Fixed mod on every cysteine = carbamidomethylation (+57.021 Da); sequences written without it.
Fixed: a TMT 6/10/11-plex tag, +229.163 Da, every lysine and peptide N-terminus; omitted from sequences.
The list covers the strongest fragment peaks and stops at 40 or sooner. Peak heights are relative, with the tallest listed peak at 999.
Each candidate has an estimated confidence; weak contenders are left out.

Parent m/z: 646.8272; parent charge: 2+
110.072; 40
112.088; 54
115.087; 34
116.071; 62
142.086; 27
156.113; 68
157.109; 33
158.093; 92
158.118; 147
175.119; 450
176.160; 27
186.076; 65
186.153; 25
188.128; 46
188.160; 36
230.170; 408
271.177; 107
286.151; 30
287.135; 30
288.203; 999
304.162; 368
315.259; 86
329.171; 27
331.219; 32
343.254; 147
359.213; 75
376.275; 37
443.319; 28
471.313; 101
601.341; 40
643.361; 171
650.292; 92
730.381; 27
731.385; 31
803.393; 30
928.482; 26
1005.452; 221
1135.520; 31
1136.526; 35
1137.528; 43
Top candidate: LQGDCSDLR (0.99)
Chemical formula: C49[13C]4H90N15[15N]O19S; Monoisotopic mass: 1291.6393 Da; Mass error: +0.4 ppm; Explained intensity: 68%; Bond coverage: 6 of 8; Observed mass: 1291.640 Da
Assignments: 112.088: Imm-R-17, 157.109: y1-18, 158.093: y1-17, 175.119: y1, 230.170: whole tag, 271.177: y2-17, 288.203: y2, 315.259: a1, 343.254: b1, 443.319: a2, 471.313: b2, 643.361: b4, 650.292: y5, 803.393: b5, 1005.452: b7

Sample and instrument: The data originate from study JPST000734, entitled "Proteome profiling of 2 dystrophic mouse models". This one is from Mus musculus. Sample conditions: strain: C57BL/6 background; material: tibialis anterior muscle; health: mixed: healthy and Duchenne muscular dystrophy models; time: 80 weeks of age; multiplexed genotypes: wild type, mdx, mdx52 (3 mice each); fraction: IEF fraction 22. Digestion was done with trypsin. Mass spectrometer: Q Exactive. Fragmentation method: HCD.